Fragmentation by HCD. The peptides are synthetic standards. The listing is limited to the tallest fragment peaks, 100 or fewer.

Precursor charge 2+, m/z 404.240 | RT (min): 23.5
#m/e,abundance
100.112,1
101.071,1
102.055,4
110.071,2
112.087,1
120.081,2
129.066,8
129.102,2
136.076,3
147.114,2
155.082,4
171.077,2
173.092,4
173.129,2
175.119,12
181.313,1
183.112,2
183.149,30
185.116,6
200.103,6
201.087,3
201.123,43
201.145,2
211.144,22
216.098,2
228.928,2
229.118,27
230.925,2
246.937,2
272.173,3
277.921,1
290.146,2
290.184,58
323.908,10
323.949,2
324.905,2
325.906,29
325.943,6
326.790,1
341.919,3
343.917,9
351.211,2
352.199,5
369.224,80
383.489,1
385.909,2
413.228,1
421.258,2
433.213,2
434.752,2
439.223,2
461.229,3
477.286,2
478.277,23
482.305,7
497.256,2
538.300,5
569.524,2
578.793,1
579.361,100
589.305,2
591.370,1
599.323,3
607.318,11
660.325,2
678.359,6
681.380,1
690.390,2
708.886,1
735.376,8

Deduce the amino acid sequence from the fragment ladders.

Taking the precursor at m/z 404.240 with its charge of 2+, we get a neutral mass of 806.465 Da.

y series, C-terminal residue first, counted from water plus a proton (19.018):
y1 175.119: +156.101 = R
y2 272.173: +97.054 = P
y3 369.224: +97.051 = P
y4 482.305: +113.081 = L/I
y5 579.361: +97.056 = P
Last y ion to whole peptide (MH+): 228.11 = a gap, perhaps D + L/I, or E + V, or M + P

These steps get as far as [228.11]PLPPR, leaving the gaps open. I and L are not distinguished.

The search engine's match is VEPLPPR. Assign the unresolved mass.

The gap of 228.11 is VE, calculated 228.111.
Calculated mass 806.465 Da; observed 806.465 Da.

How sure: confident, 99%
Ions assigned: imm. E (102.055), imm. R-NH3 (112.087), y1 (175.119), int(PL-CO) (183.149), a2 (201.123), int(PL) (211.144), b2 (229.118), y2 (272.173), y5^2+ (290.184), y3-H2O (351.211), y3-NH3 (352.199), y3 (369.224), y4 (482.305), y5 (579.361), y6-H2O (690.390)